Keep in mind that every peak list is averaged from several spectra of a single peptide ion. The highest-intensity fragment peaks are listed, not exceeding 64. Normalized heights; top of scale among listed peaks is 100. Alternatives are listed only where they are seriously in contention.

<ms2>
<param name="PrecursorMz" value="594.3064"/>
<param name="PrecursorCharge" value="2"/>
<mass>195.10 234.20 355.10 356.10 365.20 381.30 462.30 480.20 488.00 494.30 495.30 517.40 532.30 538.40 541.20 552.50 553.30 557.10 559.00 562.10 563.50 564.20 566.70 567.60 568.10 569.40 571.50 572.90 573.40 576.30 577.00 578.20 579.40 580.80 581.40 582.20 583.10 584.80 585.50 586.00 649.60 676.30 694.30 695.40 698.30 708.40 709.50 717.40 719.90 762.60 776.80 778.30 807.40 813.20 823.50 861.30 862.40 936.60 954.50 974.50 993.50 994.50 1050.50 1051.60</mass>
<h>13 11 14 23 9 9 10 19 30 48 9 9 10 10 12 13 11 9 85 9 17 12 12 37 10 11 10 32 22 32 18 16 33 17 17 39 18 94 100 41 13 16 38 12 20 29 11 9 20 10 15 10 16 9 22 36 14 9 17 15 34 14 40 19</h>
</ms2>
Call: HGGIDVDLFSK (0.99)
PTMs: none; Molecular formula: C53H82N14O17; Calculated mass: 1186.5982 Da; Intensity explained: 38%; Organism: Schizosaccharomyces pombe; Order not fixed by the main ion series: G3-I4, S10-K11
Labelled peaks: 195.10 = b2, 234.20 = y2, 365.20 = b4, 381.30 = y3, 462.30 = b5-H2O, 480.20 = b5, 494.30 = y4, 495.30 = y4 isotope, 579.40 = b6, 585.50 = precursor-H2O++, 676.30 = b7-H2O, 694.30 = b7, 695.40 = b7 isotope, 708.40 = y6, 709.50 = y6 isotope, 807.40 = b8, 823.50 = y7, 936.60 = y8 or b9-H2O, 954.50 = b9, 993.50 = y9, 994.50 = y9 isotope, 1050.50 = y10, 1051.60 = y10 isotope

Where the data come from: The sample was sourced from Schizosaccharomyces pombe. The fragments were produced by CID. Fragment tolerance: 0.5 m/z.